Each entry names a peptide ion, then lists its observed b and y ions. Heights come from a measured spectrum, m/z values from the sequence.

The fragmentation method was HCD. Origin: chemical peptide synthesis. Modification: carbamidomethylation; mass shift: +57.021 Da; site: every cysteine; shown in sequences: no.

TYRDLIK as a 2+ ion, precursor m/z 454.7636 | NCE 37
147.113;0.450[y1] 260.197;0.070[y2] 265.118;0.050[b2] 268.627;0.120[b4++] 325.169;0.010[b5++] 373.281;0.020[y3] 421.219;0.070[b3] 536.246;1.000[b4]
644.409;0.040[y5] 649.330;0.740[b5] 762.414;0.150[b6] 807.472;0.030[y6]

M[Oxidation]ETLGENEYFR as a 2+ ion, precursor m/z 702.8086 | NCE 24
175.119;0.110[y1] 277.085;0.850[b2] 322.187;0.140[y2] 378.133;0.500[b3] 485.251;0.150[y3] 491.217;0.150[b4] 514.246;0.030[y8++] 548.238;0.050[b5]
564.770;0.050[y9++] 614.293;0.080[y4] 677.281;0.060[b6] 728.336;0.260[y5] 791.324;0.020[b7] 857.379;0.140[y6] 914.400;1.000[y7] 920.367;0.030[b8]
1027.484;0.410[y8] 1083.430;0.020[b9] 1128.532;0.450[y9] 1230.498;0.010[b10] 1257.575;0.040[y10]

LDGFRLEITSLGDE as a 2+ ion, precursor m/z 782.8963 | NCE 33
148.060;1.000[y1] 229.118;0.200[b2] 263.087;0.650[y2] 286.140;0.340[b3] 320.109;0.360[y3] 416.222;0.070[b7++] 433.193;0.210[y4] 472.764;0.070[b8++]
520.225;0.080[y5] 523.287;0.030[b9++] 566.803;0.030[b10++] 589.309;0.100[b5] 621.273;0.060[y6] 702.393;0.070[b6] 831.436;0.660[b7] 944.520;0.380[b8]
1045.568;0.290[b9] 1132.600;0.510[b10] 1245.684;0.240[b11] 1302.705;0.170[b12] 1336.674;0.040[y12] 1417.732;0.110[b13]

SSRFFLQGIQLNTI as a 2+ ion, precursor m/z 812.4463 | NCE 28
132.102;0.040[y1] 233.150;0.440[y2] 331.172;0.130[b3] 347.193;0.190[y3] 433.730;0.020[b7++] 460.277;0.090[y4] 462.240;0.150[b8++] 478.241;0.080[b4]
518.782;0.250[b9++] 582.812;0.390[b10++] 588.335;0.180[y5] 625.309;0.260[b5] 639.354;0.250[b11++] 696.375;0.090[b12++] 738.393;0.630[b6] 746.899;0.500[b13++]
758.441;0.020[y7] 866.452;0.790[b7] 886.499;0.070[y8] 923.473;0.270[b8] 999.583;0.040[y9] 1036.557;1.000[b9] 1164.616;0.770[b10] 1277.700;0.610[b11]
1391.743;0.250[b12] 1492.791;0.020[b13]

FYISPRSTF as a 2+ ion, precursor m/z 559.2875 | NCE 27
166.086;0.040[y1] 304.164;0.010[y5++] 311.139;0.470[b2] 404.222;0.030[y7++] 424.223;0.040[b3] 485.753;0.020[y8++] 511.255;0.020[b4] 607.320;0.250[y5]
694.352;0.720[y6] 807.436;1.000[y7] 952.489;0.020[b8] 970.499;0.110[y8]

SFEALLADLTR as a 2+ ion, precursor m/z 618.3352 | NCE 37
175.119;0.230[y1] 235.108;0.770[b2] 276.167;0.090[y2] 364.150;0.440[b3] 389.251;0.630[y3] 435.187;0.220[b4] 504.278;0.280[y4] 548.271;0.050[b5]
575.315;0.790[y5] 688.399;1.000[y6] 801.483;0.580[y7] 872.520;0.670[y8] 1001.563;0.500[y9]

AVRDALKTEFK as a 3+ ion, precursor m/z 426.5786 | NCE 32
147.113;0.430[y1] 171.113;0.050[b2] 221.624;0.050[b4++] 257.143;0.040[b5++] 262.639;0.020[y4++] 294.181;0.960[y2] 326.687;0.100[y5++] 327.214;0.090[b3]
377.732;0.030[b7++] 383.229;0.040[y6++] 418.747;0.090[y7++] 423.224;0.130[y3] 428.256;0.200[b8++] 442.241;0.640[b4] 492.777;0.190[b9++] 513.278;0.970[b5]
524.271;0.750[y4] 554.311;0.050[y9++] 566.311;0.050[b10++] 603.846;0.060[y10++] 626.362;1.000[b6] 652.366;0.350[y5] 754.457;0.270[b7] 765.451;0.020[y6]
984.547;0.020[b9]